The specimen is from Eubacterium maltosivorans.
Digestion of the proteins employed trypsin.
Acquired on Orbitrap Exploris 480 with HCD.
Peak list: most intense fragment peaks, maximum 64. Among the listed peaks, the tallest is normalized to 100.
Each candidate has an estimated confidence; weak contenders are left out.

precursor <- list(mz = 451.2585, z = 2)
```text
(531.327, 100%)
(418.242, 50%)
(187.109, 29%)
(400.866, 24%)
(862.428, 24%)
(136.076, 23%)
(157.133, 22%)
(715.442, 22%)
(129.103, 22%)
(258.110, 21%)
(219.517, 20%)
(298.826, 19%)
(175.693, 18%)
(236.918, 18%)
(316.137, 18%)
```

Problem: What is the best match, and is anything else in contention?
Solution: ADAIIGVSR
How sure: very strong

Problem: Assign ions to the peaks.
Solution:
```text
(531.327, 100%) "y5"
(418.242, 50%) "y4"
(187.109, 29%) "VS internal"
(400.866, 24%) "unknown"
(862.428, 24%) "unknown"
(136.076, 23%) "unknown"
(157.133, 22%) "unknown"
(715.442, 22%) "y7"
(129.103, 22%) "unknown"
(258.110, 21%) "b3"
(219.517, 20%) "unknown"
(298.826, 19%) "unknown"
(175.693, 18%) "unknown"
(236.918, 18%) "unknown"
(316.137, 18%) "unknown"
```